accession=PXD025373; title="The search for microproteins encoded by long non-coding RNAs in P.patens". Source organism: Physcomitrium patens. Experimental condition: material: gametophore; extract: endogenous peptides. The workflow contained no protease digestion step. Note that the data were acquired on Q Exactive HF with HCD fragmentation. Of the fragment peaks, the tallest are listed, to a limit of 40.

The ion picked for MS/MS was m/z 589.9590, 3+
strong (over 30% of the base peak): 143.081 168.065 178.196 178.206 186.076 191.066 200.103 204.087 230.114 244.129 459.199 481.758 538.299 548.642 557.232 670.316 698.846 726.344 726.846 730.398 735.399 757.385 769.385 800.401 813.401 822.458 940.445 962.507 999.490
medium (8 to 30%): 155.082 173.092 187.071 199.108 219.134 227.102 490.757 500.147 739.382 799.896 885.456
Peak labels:
ion	m/z
y2	191.066
y5	557.232
y6	670.316
y7	769.385
y9	940.445
y14++	698.846
y16++	813.401
b2	143.081
b3	244.129
b8	757.385
b11	999.490
b8-H2O	739.382
AAG internal	200.103
Top hit: AATQAKDAAGNVLHQTGD, very strong
Elemental formula: C72H118N24O28
Theoretical neutral mass: 1766.8547 Da
Error: +0.2 ppm
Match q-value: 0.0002
Protein's organism: Physcomitrium patens